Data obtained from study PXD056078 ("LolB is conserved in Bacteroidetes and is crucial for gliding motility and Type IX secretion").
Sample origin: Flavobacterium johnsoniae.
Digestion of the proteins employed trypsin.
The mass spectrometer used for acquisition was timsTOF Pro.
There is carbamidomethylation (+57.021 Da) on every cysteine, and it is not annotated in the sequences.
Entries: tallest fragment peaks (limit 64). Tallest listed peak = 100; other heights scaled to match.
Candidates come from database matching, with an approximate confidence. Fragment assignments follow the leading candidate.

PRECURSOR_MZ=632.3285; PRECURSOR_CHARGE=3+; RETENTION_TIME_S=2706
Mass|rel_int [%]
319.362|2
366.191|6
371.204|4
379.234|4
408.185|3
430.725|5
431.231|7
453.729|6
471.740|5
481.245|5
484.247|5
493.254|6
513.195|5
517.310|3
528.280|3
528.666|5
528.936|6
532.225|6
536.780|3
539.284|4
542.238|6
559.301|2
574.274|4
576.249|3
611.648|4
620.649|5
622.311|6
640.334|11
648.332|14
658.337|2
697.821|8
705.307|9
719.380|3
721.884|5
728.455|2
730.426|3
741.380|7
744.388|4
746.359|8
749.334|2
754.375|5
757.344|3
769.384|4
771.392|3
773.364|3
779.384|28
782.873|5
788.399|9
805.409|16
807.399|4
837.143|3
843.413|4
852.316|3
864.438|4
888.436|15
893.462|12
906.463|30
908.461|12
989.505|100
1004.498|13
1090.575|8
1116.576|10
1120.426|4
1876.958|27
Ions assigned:
648.332: y6
779.384: y7 +M
989.505: y9 +PI
1090.575: y10 +T
658.337: b6
805.409: b7 +F
906.463: b8 +T
453.729: b8++
1116.576: b10 +PI
754.375: b13++ +MME
536.780: y10-H2O++
539.284: b5-H2O
640.334: b6-H2O
888.436: b8-H2O
493.254: b9-H2O++
Sequences that fit:
* EGEKLTFTPIMMEAVAK, probability 90%
Elemental formula: C84H139N19O26S2; Share of listed intensity explained: 49%; Bond coverage: 6 of 16; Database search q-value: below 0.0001; Observed mass: 1893.964 Da; Order not shown by the fragments: E1-T6, P9-I10, M12-E13, A14-K17